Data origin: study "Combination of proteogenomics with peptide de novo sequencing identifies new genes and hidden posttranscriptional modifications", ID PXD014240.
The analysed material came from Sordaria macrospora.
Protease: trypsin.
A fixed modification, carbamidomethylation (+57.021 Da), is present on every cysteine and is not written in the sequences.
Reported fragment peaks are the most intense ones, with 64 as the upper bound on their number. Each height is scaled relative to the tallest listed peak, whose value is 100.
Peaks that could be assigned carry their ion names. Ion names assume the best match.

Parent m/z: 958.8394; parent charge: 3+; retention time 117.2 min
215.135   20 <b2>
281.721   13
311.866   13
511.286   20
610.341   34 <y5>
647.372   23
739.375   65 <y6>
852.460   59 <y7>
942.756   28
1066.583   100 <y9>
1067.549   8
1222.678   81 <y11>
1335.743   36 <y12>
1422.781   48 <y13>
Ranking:
  ITGQSYTITSDVWSLGVTLLEVAQHR | fairly confident
Calculated mass: 2873.4923 Da | Error: +1.4 ppm | Matched intensity: 81% | Bonds covered: 8 of 25 | Protein: MEK1 (mek1, A0A8S8ZES9) | Location: 394-419 | Taxon: Sordaria macrospora | Measured neutral mass: 2873.496 Da